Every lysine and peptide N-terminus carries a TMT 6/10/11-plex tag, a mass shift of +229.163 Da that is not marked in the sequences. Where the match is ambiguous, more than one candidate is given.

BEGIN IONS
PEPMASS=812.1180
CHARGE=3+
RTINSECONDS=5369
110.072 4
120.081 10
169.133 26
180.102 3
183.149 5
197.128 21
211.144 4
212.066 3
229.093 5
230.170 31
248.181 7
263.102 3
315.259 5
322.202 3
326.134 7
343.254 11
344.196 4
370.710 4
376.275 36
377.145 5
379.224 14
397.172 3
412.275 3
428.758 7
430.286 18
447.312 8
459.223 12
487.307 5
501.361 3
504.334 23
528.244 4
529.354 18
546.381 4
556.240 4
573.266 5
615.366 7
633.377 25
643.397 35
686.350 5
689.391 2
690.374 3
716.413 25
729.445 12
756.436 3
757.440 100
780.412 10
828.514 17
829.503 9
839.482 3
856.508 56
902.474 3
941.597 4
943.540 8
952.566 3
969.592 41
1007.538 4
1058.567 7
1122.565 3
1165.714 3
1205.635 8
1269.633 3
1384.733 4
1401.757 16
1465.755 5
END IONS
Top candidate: ISVNNVLPVFDNLM[Oxidation]EQK (0.99)
Chemical formula: C103[13C]8H182N24[15N]2O32S
Calculated monoisotopic mass: 2433.3343 Da
Precursor error: -0.9 ppm
Bond coverage: 14 of 16
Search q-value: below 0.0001
Protein's organism: Equus caballus
Neutral mass: 2433.332 Da
Order taken from the database: P8-V9, N12-L13
Explained peaks: 120.081 (immonium F), 169.133 (internal PV-CO), 183.149 (internal LP-CO), 197.128 (internal PV), 211.144 (internal LP), 229.093 (internal NN), 230.170 (intact tag), 263.102 (internal FD), 315.259 (a1+), 343.254 (b1+), 344.196 (internal PVF), 376.275 (y1+), 377.145 (internal FDN), 412.275 (b2-H2O+), 430.286 (b2+), 459.223 (internal PVFD), 487.307 (y2-NH3+), 501.361 (a3+), 504.334 (y2+), 529.354 (b3+), 573.266 (internal PVFDN), 615.366 (y3-H2O+), 633.377 (y3+), 643.397 (b4+), 686.350 (internal PVFDNL), 716.413 (y4-CH4SO+), 729.445 (a5+), 757.440 (b5+), 780.412 (y4+), 828.514 (a6+), 829.503 (y5-CH4SO+), 839.482 (b6-NH3+), 856.508 (b6+), 941.597 (a7+), 943.540 (y6-CH4SO+), 952.566 (b7-NH3+), 969.592 (b7+), 1007.538 (y6+), 1058.567 (y7-CH4SO+), 1122.565 (y7+), 1165.714 (b9+), 1205.635 (y8-CH4SO+), 1269.633 (y8+), 1401.757 (y10-CH4SO+), 1465.755 (y10+)

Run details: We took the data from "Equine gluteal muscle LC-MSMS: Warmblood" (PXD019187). In terms of species, the sample is from Equus caballus. The study asks which molecular changes drive myofibrillar myopathy (MFM) in Warmblood horses. Gluteus medius biopsies from 5 MFM and 4 control Warmblood horses were profiled by TMT10 quantitative proteomics alongside a separate mRNA-seq dataset. The sample: strain: Warmblood; material: gluteus medius muscle; mixed groups: myofibrillar myopathy and control horses in one TMT10 set; extract: RIPA buffer protein extract, tryptic peptides. Enzyme: trypsin. Instrument = Q Exactive HF.